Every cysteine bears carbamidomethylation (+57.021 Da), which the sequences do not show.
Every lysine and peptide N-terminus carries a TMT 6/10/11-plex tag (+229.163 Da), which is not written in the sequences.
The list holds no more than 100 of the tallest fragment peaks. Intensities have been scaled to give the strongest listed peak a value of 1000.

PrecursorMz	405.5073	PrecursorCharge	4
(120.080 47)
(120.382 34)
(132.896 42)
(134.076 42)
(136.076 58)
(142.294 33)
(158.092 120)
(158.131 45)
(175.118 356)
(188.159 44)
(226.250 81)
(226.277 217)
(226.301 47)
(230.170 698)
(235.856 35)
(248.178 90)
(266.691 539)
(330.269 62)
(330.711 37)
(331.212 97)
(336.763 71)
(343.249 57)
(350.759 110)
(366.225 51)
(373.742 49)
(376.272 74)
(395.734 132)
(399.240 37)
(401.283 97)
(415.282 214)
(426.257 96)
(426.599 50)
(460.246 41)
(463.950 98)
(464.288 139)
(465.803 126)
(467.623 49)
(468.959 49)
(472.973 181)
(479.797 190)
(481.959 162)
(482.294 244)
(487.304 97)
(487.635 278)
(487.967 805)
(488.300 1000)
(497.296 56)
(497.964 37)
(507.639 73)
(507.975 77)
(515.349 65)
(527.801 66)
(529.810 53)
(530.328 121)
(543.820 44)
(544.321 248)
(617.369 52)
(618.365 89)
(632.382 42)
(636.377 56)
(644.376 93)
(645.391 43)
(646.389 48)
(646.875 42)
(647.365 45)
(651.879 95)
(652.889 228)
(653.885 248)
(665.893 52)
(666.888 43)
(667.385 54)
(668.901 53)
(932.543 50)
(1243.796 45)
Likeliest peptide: LKEEEKR
Confidence: low
Could also be: IKEEEKR [low]
Marked peaks (best match): 175.118 -> y1 | 266.691 -> y2 2+ | 331.212 -> y3 2+ | 395.734 -> y4 2+ | 426.257 -> y6 3+ | 343.249 -> b1 | 350.759 -> b2 2+ | 415.282 -> b3 2+ | 479.797 -> b4 2+ | 544.321 -> b5 2+ | 158.092 -> y1-NH3 | 515.349 -> y2-NH3 | 230.170 -> tag ion

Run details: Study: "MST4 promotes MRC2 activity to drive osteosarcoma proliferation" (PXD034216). Sample from Homo sapiens. The sample: strain: SaOS-2; material: osteosarcoma cells; tmt mix: MST4 overexpression and empty vector control, three replicates each. Digestion enzyme: trypsin. The fragmentation method was HCD, and the measurements were made on Orbitrap Fusion.